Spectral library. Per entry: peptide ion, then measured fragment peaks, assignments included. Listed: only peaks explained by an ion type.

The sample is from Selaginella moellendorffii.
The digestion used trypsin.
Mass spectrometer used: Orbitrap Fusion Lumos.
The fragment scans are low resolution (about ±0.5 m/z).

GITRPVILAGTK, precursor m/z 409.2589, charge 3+
143.20:3 "a(2)"
171.13:7 "b(2)"
305.25:6 "y(3)"
369.47:10 "b(7)++"
376.36:9 "y(4)"
403.48:15 "prec-H2O+++"
426.05:12 "b(8)++"
461.52:10 "b(9)++"
478.26:13 "y(9)++"
489.48:18 "y(5)"
528.63:100 "y(10)++"
Est. probability: 0.98